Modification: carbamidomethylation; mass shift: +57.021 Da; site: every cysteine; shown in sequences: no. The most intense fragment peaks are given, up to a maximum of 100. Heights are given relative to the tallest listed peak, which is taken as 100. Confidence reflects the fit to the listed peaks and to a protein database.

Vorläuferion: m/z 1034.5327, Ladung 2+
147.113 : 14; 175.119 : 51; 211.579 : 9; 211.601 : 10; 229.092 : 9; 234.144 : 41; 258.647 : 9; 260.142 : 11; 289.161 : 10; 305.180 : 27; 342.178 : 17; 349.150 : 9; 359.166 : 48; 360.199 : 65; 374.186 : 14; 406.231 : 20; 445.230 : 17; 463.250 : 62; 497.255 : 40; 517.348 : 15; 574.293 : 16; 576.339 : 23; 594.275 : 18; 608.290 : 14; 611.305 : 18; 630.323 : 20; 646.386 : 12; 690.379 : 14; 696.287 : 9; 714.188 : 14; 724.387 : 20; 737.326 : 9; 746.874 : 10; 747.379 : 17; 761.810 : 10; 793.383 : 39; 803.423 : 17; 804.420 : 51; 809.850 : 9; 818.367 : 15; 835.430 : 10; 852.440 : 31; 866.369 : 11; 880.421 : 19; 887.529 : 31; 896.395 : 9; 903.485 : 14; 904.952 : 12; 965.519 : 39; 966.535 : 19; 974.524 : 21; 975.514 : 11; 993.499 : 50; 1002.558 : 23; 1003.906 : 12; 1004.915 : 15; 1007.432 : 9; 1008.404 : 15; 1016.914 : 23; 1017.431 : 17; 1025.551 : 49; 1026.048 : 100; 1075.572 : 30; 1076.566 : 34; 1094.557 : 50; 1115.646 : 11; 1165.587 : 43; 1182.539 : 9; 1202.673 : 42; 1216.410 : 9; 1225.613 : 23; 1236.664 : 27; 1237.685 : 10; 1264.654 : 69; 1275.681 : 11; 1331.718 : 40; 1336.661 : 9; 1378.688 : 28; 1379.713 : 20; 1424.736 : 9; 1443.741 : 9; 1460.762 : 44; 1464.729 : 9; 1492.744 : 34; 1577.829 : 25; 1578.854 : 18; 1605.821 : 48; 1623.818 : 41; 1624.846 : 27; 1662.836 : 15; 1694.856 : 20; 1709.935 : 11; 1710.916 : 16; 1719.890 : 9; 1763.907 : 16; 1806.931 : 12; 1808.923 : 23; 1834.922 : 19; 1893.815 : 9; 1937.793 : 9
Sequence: RSDTGLYSITAVNNLGTASK
Probability: 0.99
Alternatives: nothing close
Formula: C87H146N26O32
Mass error: -4.3 ppm
Explained intensity: 51%
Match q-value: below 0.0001
Protein: Titin (Ttn, A2ASS6)
Residues: 17977-17996
Species: Mus musculus
Interpreted peaks: parent-H2O²⁺ 13C 1026.048, b12 1264.654, y5 463.250, y8 804.420, b9 993.499, b10 1094.557, parent-H2O²⁺ 1025.551, b15 1605.821, b3 359.166, b11 1165.587, y2 234.144, b7 793.383, y11 13C 1076.566, b14 1492.744, y11 1075.572, b13 1378.688, y3 305.180, a12 1236.664, a15 1577.829, y6 576.339, y10 974.524, y4 406.231, b6 630.323, b18 1834.922, b8 880.421, b15²⁺ 803.423, int. NNL 342.178, b14²⁺ 13C 747.379, b17 1763.907, b11-H2O²⁺ 574.293, b16 1662.836, y7 690.379, y9 903.485, y1 147.113, y18-H2O 1806.931, y17 1709.935, y13 1275.681, b14²⁺ 746.874, int. NN 229.092

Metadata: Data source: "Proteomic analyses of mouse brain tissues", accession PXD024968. Organism: Mus musculus. The sample was digested using trypsin. Fragmentation by HCD; spectra measured on Q Exactive HF.